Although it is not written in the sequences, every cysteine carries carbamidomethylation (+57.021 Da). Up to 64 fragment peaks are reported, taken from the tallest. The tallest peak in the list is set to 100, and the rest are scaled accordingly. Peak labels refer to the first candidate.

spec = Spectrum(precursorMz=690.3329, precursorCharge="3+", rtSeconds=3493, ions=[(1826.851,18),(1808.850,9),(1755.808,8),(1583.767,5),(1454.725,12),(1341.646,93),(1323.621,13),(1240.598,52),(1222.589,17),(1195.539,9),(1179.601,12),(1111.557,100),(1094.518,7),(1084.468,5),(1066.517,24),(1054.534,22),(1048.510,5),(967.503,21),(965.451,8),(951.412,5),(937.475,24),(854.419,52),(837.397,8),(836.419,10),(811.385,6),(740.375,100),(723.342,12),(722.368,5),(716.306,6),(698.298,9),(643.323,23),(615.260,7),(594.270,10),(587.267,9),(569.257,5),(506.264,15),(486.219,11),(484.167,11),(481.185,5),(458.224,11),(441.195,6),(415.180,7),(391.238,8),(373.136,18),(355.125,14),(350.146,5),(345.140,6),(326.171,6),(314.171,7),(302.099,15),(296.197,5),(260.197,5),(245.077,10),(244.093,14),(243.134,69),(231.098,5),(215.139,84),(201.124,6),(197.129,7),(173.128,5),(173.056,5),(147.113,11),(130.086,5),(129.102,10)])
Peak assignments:
| m/z | ion |
|---|---|
| 147.113 | y1 |
| 260.197 | y2 |
| 391.238 | y3 |
| 506.264 | y4 |
| 643.323 | y5 |
| 740.375 | y6 |
| 854.419 | y7 |
| 967.503 | y8 |
| 1054.534 | y9 |
| 1111.557 | y10 |
| 1240.598 | y11 |
| 1341.646 | y12 |
| 1454.725 | y13 |
| 1583.767 | y14 |
| 1755.808 | y16 |
| 1826.851 | y17 |
| 243.134 | b2 |
| 314.171 | b3 |
| 486.219 | b5 |
| 615.260 | b6 |
| 129.102 | y1-H2O |
| 130.086 | y1-NH3 |
| 722.368 | y6-H2O |
| 837.397 | y7-NH3 |
| 1222.589 | y11-H2O |
| 1808.850 | y17-H2O |
| 811.385 | b8-H2O |
| 215.139 | a2 |
| 458.224 | a5 |
| 587.267 | a6 |
| 173.056 | internal GD |
| 173.128 | internal SI-CO |
| 201.124 | internal SI |
| 231.098 | internal TE |
| 244.093 | internal AGD |
| 245.077 | internal DE |
| 302.099 | internal GDE |
| 350.146 | internal PHD |
| 373.136 | internal EAGD |
| 415.180 | internal GDEL |
| 481.185 | internal PHDM |
| 594.270 | internal PHDML |
Assignment: IEAGDELTEGSINPHDMLK
Conf.: 99%
Elemental formula: C87H141N23O33S
Precursor mass error: -0.7 ppm
Bond coverage: 16 of 18
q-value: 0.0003
Precursor neutral mass: 2067.977 Da
Order not fixed by the main ion series: I1-E2, G4-D5

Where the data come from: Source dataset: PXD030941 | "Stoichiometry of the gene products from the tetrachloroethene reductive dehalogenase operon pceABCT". Peptides were generated by digestion with trypsin. Spectra were acquired on Orbitrap Exploris 480.